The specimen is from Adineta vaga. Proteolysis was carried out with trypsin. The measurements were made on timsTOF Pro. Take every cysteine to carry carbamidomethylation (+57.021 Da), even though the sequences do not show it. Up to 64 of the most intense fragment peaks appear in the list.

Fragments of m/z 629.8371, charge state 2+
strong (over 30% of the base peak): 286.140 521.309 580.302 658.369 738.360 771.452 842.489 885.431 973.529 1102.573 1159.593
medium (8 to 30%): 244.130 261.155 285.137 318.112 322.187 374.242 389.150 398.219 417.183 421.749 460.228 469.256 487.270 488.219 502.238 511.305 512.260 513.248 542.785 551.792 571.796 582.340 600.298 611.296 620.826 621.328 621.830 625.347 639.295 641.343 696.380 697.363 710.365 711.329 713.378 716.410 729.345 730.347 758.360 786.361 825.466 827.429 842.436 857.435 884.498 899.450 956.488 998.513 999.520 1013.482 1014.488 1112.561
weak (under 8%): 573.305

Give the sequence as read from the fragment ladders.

The neutral mass is 1257.660 Da for the 2+ precursor at m/z 629.8371.

y series read C-terminus first; origin at water plus a proton (19.018):
y2 261.155: +242.137 = tentatively E + L/I, or K + N, order unknown
y3 374.242: +113.087 = L/I
y4 521.309: +147.067 = F
y5 658.369: +137.060 = H
y6 771.452: +113.083 = L/I
y7 842.489: +71.037 = A
y8 973.529: +131.040 = M
y9 1102.573: +129.044 = E
y10 1159.593: +57.020 = G
Difference between MH+ and the last y ion: 99.07 = V

b ions, from the N-terminus, starting at a proton (1.007):
b? 286.140: +285.133 = tentatively E + R, or V + W, order unknown
b? 417.183: +131.043 = M
b? 488.219: +71.036 = A
b? 738.360: +250.141 = tentatively H + L/I, order unknown
b? 885.431: +147.071 = F
b? 998.513: +113.082 = L/I
b? 1112.561: +114.048 = N
The last b ion falls 128.10 short of MH+ minus water, which corresponds to K

Record: peptide VGEMALHFLNK, matched; mass 1257.654 Da, calculated. These steps cannot tell L from I.

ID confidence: very strong
Fragment assignments: 261.155 = y(2) | 374.242 = y(3) | 521.309 = y(4) | 658.369 = y(5) | 771.452 = y(6) | 842.489 = y(7) | 421.749 = y(7)++ | 973.529 = y(8) | 487.270 = y(8)++ | 1102.573 = y(9) | 551.792 = y(9)++ | 1159.593 = y(10) | 580.302 = y(10)++ | 286.140 = b(3) | 417.183 = b(4) | 488.219 = b(5) | 738.360 = b(7) | 885.431 = b(8) | 998.513 = b(9) | 1112.561 = b(10) | 244.130 = y(2)-NH3 | 641.343 = y(5)-NH3 | 825.466 = y(7)-NH3 | 542.785 = y(9)-H2O++ | 710.365 = a(7) | 857.435 = a(8) | 620.826 = p-H2O++ | 621.328 = p-NH3++ | 285.137 = HF internal | 318.112 = GEM internal | 322.187 = ALH internal | 389.150 = GEMA internal | 398.219 = LHF internal | 469.256 = ALHF internal | 511.305 = LHFL internal | 512.260 = HFLN internal | 621.830 = p-NH3++ iso1 | 999.520 = b(9) iso1